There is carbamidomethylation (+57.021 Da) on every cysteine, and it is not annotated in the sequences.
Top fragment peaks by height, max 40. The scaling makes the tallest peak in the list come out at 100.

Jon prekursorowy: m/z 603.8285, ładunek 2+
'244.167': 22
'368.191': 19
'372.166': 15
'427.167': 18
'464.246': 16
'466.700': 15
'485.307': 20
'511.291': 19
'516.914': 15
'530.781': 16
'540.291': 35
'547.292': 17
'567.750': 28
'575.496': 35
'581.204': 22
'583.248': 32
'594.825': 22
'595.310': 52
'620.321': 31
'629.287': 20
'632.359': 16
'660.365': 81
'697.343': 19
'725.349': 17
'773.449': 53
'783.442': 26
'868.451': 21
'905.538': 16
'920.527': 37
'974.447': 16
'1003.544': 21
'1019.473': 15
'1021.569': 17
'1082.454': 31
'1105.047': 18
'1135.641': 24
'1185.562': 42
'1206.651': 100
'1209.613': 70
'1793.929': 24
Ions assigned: 660.365 [y5], 773.449 [y6 +L], 920.527 [y7 +F], 1021.569 [y8 +T], 511.291 [y8^2], 1135.641 [y9 +N], 547.292 [b5], 530.781 [b9^2], 1003.544 [y8-H2O], 594.825 [prec-H2O^2], 595.310 [prec-NH3^2], 1206.651 [prec]
Assignment: ANTFLEEVRK [98%]
Mods: none
Precursor error: +1.7 ppm
Explained intensity: 41%
Bond coverage: 6 of 9
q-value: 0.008
Residues the ladder does not order: E6-R9

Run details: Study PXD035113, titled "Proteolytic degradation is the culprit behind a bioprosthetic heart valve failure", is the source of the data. Source organism: Homo sapiens. The proteins underwent trypsin digestion. Spectrometer: maXis.